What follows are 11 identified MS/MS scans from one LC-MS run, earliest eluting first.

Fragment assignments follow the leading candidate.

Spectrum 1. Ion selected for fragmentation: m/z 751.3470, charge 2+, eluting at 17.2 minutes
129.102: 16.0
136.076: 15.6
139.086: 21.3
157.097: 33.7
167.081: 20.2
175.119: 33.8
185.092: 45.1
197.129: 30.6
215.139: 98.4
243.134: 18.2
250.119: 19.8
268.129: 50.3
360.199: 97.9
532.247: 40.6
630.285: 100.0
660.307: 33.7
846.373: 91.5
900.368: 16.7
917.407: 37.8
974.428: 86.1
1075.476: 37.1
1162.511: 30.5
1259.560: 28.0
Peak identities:
175.119 → y1
360.199 → y3
532.247 → y5
660.307 → y6
846.373 → y8
917.407 → y9
974.428 → y10
1075.476 → y11
1162.511 → y12
1259.560 → y13
630.285 → y13²⁺
243.134 → b2
215.139 → a2
157.097 → int(PS-CO)
167.081 → int(PS-H2O)
185.092 → int(PS)
Peptide call: ELPSTGAGEQGDGQR
ID confidence: almost certain

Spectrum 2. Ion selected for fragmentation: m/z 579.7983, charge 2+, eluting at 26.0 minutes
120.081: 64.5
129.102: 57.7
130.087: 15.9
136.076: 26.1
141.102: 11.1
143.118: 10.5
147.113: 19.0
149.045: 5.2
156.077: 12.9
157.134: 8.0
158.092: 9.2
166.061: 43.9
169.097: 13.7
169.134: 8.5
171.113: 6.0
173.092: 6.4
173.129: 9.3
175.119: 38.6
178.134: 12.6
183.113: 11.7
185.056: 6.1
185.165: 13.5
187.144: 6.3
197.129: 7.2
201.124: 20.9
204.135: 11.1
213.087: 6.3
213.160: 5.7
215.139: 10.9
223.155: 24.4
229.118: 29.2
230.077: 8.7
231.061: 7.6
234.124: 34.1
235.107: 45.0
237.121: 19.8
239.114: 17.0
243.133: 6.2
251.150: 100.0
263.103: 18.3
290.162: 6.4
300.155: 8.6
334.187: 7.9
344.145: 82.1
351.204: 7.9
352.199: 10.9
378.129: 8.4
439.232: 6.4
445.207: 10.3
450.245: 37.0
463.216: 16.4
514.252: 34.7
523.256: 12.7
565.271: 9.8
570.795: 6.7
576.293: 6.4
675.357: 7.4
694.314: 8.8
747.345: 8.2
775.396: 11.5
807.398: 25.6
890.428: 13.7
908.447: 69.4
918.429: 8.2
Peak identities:
175.119 → y1
450.245 → y3
565.271 → y4
694.314 → y5
807.398 → y6
908.447 → y7
523.256 → y8²⁺
251.150 → b2
352.199 → b3
158.092 → y1-NH3
890.428 → y7-H2O
514.252 → y8-H2O²⁺
334.187 → b3-H2O
223.155 → a2
570.795 → precursor-H2O²⁺
120.081 → immonium F
Peptide call: IHTLEDFQR
ID confidence: almost certain

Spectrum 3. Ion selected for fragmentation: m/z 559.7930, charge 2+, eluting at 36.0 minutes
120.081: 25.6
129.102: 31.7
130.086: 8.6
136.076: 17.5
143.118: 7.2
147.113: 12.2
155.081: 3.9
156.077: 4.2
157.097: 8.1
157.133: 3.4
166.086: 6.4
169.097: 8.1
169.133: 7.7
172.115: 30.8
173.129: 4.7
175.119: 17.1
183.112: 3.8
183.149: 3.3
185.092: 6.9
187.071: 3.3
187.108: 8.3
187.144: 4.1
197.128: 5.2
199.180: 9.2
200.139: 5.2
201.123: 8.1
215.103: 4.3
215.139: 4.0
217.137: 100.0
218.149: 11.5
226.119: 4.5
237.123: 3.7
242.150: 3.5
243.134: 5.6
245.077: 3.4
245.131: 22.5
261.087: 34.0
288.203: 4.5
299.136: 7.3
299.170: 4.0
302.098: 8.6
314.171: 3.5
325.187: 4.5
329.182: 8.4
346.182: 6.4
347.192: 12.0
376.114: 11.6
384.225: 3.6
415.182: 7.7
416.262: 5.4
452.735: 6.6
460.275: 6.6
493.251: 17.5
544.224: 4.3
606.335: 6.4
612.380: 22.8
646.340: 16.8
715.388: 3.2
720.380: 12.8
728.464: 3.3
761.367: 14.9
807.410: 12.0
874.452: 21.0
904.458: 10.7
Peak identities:
147.113 → y1
218.149 → y2
347.192 → y3
460.275 → y4
646.340 → y6
761.367 → y7
874.452 → y8
245.131 → b2
129.102 → y1-H2O
130.086 → y1-NH3
200.139 → y2-H2O
201.123 → y2-NH3
329.182 → y3-H2O
217.137 → a2
302.098 → int(DGE)
314.171 → int(IEA)
415.182 → int(LDGE)
Peptide call: MLLDGEIEAK
ID confidence: almost certain

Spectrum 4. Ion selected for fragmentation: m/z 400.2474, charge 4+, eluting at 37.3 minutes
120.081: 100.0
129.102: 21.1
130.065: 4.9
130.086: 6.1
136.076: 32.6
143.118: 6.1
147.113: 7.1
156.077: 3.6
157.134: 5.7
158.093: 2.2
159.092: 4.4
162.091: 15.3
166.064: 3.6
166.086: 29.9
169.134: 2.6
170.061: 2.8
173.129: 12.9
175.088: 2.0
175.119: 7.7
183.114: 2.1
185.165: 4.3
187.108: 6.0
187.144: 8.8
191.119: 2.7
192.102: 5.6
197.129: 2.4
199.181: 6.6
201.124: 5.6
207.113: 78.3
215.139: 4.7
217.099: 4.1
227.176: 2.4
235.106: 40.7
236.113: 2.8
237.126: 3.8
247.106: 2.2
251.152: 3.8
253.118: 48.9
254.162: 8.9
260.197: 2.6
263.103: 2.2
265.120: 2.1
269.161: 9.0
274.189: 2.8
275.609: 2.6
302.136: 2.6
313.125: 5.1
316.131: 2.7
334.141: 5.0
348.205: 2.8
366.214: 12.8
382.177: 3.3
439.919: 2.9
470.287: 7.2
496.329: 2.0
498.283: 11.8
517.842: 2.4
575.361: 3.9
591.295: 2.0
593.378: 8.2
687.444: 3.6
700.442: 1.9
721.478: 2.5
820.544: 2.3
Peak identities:
147.113 → y1
496.329 → y4
593.378 → y5
721.478 → y6
820.544 → y7
274.189 → y7³⁺
517.842 → y9²⁺
265.120 → b2
129.102 → y1-H2O
130.086 → y1-NH3
247.106 → b2-H2O
334.141 → b3-H2O
237.126 → a2
136.076 → immonium Y
Peptide call: YTSIVTLVKPHLVK
ID confidence: highly likely

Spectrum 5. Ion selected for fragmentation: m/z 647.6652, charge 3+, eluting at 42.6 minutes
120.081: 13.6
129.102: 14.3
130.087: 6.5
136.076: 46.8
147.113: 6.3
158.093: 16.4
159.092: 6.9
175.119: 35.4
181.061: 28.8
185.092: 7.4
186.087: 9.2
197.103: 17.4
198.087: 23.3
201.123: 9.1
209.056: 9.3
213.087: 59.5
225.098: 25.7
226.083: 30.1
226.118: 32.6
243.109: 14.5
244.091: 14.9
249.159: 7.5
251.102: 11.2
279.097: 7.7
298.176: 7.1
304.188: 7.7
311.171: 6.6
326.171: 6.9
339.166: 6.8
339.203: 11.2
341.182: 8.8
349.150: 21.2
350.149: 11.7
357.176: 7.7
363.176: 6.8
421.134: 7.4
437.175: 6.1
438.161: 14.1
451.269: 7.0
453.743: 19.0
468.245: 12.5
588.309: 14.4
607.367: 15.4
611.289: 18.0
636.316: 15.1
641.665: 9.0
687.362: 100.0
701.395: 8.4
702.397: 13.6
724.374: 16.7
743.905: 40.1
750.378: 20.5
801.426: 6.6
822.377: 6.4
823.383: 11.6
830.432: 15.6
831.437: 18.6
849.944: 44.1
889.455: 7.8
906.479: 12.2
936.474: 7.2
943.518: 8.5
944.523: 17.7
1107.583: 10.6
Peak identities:
175.119 → y1
607.367 → y4
304.188 → y4²⁺
453.743 → y7²⁺
687.362 → y11²⁺
743.905 → y12²⁺
849.944 → y14²⁺
243.109 → b2
158.093 → y1-NH3
225.098 → b2-H2O
226.083 → b2-NH3
437.175 → b4-H2O
438.161 → b4-NH3
641.665 → precursor-H2O³⁺
185.092 → int(PS)
213.087 → int(PD)
226.118 → int(PQ)
251.102 → int(DY-CO)
279.097 → int(DY)
326.171 → int(PDI)
339.203 → int(IPQ)
468.245 → int(PQLE)
136.076 → immonium Y
Peptide call: QNPDIPQLEPSDYLRR
ID confidence: almost certain

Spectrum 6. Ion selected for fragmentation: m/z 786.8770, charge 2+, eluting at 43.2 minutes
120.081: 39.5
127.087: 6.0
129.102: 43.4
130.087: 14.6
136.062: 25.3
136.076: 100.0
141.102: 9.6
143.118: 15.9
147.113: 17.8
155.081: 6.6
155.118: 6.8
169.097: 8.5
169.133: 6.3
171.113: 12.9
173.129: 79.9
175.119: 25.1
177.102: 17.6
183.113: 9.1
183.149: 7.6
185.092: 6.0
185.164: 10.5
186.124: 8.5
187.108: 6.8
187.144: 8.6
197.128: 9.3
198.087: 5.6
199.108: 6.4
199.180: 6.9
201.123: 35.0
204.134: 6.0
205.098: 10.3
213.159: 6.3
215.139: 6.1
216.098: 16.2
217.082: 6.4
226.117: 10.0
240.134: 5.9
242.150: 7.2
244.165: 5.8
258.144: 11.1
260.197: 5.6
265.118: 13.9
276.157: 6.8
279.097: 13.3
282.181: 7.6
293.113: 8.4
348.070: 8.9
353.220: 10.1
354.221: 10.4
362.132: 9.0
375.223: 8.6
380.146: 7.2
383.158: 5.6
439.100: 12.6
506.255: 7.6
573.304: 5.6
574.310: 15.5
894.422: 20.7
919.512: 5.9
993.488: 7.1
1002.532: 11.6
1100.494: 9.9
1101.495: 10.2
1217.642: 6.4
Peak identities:
147.113 → y1
276.157 → y2
375.223 → y3
506.255 → y4
894.422 → y8
993.488 → y9
201.123 → b2
129.102 → y1-H2O
130.087 → y1-NH3
258.144 → y2-H2O
183.113 → b2-H2O
173.129 → a2
362.132 → int(YDT-H2O)
380.146 → int(YDT)
136.076 → immonium Y
Peptide call: SIYDTVTDTAMVEK
ID confidence: almost certain

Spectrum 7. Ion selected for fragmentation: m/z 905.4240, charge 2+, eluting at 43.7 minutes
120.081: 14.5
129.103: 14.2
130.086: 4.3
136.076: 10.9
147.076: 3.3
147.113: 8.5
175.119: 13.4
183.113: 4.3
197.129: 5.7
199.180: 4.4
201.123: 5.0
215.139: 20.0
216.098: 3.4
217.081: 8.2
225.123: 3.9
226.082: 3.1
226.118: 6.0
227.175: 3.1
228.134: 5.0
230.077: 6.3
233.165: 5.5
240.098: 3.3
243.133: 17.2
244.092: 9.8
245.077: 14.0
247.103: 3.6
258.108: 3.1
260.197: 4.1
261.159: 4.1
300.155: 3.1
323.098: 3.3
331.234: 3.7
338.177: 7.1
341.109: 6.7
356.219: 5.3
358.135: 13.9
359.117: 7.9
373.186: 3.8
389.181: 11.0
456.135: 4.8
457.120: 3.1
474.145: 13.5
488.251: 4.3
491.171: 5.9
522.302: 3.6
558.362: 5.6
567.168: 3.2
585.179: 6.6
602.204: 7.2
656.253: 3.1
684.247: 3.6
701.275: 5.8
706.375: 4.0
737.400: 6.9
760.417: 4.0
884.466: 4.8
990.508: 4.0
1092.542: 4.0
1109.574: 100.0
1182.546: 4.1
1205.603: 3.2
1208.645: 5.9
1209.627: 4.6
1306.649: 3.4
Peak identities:
175.119 → y1
338.177 → y2
522.302 → y4
737.400 → y6
884.466 → y7
1109.574 → y9
1208.645 → y10
245.077 → b2
359.117 → b3
474.145 → b4
602.204 → b5
701.275 → b6
1092.542 → y9-NH3
341.109 → b3-H2O
456.135 → b4-H2O
457.120 → b4-NH3
585.179 → b5-NH3
684.247 → b6-NH3
217.081 → a2
197.129 → int(VP)
216.098 → int(SQ)
226.082 → int(EN-H2O)
226.118 → int(PQ)
228.134 → int(QV)
230.077 → int(ND)
244.092 → int(EN)
358.135 → int(NDQ)
373.186 → int(PQF)
120.081 → immonium F
136.076 → immonium Y
Peptide call: DENDQVPQFSQAIYR
ID confidence: almost certain

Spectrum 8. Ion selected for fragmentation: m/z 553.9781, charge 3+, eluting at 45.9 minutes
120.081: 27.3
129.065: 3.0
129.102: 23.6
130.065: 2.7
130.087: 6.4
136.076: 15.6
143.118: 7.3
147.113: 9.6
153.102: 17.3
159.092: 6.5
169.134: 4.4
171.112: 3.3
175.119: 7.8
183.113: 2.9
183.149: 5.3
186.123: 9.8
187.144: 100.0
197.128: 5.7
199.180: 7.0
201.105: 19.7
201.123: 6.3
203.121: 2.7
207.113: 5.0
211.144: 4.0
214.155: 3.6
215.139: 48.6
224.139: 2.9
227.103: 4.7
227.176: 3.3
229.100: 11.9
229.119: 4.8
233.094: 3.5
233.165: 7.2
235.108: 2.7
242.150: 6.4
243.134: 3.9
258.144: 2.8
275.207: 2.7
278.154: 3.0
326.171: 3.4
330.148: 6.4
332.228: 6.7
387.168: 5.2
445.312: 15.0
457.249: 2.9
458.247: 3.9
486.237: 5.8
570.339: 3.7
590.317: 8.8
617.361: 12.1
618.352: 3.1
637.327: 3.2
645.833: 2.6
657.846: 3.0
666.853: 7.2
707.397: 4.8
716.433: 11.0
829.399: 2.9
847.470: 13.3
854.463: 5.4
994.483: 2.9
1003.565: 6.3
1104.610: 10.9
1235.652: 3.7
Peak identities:
147.113 → y1
275.207 → y2
332.228 → y3
445.312 → y4
617.361 → y6
716.433 → y7
847.470 → y8
1003.565 → y10
1104.610 → y11
1235.652 → y12
666.853 → y13²⁺
215.139 → b2
129.102 → y1-H2O
130.087 → y1-NH3
657.846 → y13-H2O²⁺
197.128 → b2-H2O
187.144 → a2
143.118 → int(IG-CO)
171.112 → int(IG)
183.149 → int(LP-CO)
186.123 → int(GK)
199.180 → int(LL-CO)
201.105 → int(PM-CO)
201.123 → int(DI-CO)
211.144 → int(LP)
227.176 → int(LL)
229.100 → int(PM)
229.119 → int(DI)
233.094 → int(MT)
258.144 → int(TGV)
330.148 → int(PMT)
387.168 → int(PMTG)
486.237 → int(PMTGV)
Peptide call: TLLPMTGVMVGDIGKK
ID confidence: almost certain
Another precursor seems to contribute: AGLLEPEVFHLNPAR (3+), giving b2 129.065, y1 175.119, b3 242.150, y4 457.249, y5 570.339, y6 707.397, y7 854.463

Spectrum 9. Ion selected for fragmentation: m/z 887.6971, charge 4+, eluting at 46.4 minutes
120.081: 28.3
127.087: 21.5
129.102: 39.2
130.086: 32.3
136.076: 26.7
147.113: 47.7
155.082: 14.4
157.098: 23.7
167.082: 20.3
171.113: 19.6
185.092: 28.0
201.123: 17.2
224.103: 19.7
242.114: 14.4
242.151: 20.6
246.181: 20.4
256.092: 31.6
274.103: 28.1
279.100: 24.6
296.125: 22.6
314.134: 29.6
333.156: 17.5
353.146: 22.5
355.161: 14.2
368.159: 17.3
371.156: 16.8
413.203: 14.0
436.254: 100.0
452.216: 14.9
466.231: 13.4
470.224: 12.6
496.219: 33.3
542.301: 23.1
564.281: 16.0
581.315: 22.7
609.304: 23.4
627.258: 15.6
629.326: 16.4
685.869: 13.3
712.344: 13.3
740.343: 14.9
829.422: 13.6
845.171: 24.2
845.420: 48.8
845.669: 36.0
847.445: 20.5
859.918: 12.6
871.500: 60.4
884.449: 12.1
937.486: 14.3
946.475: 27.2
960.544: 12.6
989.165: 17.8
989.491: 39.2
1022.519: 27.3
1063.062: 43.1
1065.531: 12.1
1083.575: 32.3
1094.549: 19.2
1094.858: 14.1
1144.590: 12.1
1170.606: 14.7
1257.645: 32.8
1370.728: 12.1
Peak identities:
147.113 → y1
246.181 → y2
871.500 → y8
436.254 → y8²⁺
1083.575 → y10
1170.606 → y11
1257.645 → y12
629.326 → y12²⁺
1370.728 → y13
685.869 → y13²⁺
1063.062 → y21²⁺
884.449 → y25³⁺
989.165 → y28³⁺
845.171 → y32⁴⁺
171.113 → b2
129.102 → y1-H2O
130.086 → y1-NH3
466.231 → b5-H2O
224.103 → int(GPS-H2O)
242.114 → int(GPS)
296.125 → int(PSE-H2O)
314.134 → int(PSE)
371.156 → int(GPSE)
413.203 → int(PSEV)
845.420 → y32⁴⁺ 13C
845.669 → y32⁴⁺ 13C2
989.491 → y28³⁺ 13C
Peptide call: IGPSEVENALM(ox)EHPAVSETAVISSPDPSRGEVVK
ID confidence: highly likely

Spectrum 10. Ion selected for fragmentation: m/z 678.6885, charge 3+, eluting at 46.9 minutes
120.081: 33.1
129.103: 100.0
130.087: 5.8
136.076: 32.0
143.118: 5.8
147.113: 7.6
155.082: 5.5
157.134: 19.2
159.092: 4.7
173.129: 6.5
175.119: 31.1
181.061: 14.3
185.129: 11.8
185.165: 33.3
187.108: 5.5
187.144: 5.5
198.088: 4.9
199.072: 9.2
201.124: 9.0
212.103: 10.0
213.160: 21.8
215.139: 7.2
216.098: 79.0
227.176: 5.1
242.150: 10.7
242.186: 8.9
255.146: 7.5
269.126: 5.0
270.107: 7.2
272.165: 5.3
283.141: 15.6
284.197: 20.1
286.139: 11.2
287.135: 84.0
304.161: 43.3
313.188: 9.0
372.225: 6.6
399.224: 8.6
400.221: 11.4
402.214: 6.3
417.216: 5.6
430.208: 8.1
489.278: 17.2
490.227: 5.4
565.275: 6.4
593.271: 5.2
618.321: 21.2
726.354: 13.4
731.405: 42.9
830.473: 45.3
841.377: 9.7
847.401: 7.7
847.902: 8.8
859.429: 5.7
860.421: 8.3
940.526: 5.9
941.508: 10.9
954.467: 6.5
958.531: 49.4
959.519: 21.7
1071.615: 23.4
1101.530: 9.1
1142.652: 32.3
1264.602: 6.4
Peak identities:
175.119 → y1
304.161 → y2
490.227 → y4
726.354 → y6
841.377 → y7
954.467 → y8
1101.530 → y9
1264.602 → y10
847.401 → y15²⁺
565.275 → y15³⁺
213.160 → b2
287.135 → y2-NH3
185.165 → a2
212.103 → int(PGG)
283.141 → int(PGGA)
286.139 → int(VAD)
430.208 → int(PGGAF)
593.271 → int(PGGAFY)
120.081 → immonium F
136.076 → immonium Y
847.902 → y15²⁺ 13C
Peptide call: VLKPGGAFYFIDHVADER
ID confidence: almost certain

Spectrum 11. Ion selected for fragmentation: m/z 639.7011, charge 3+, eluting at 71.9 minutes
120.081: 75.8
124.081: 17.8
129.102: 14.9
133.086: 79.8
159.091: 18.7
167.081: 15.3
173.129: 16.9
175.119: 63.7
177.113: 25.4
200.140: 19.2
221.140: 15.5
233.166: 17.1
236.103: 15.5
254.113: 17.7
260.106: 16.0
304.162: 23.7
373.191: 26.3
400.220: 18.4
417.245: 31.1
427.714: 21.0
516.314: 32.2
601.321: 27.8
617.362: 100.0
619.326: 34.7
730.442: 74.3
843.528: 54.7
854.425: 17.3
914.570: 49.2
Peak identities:
175.119 → y1
304.162 → y2
417.245 → y3
516.314 → y4
617.362 → y5
730.442 → y6
843.528 → y7
914.570 → y8
260.106 → b2
373.191 → b3
619.326 → b5
400.220 → y3-NH3
601.321 → b5-H2O
120.081 → immonium F
Peptide call: QMIFVPSSIALLTVLER
ID confidence: almost certain

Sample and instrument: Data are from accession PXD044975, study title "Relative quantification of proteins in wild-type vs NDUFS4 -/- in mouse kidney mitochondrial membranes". The sample was obtained from Mus musculus. Enzymatic digestion was performed using trypsin. Recorded with HCD fragmentation (instrument: Q Exactive HF).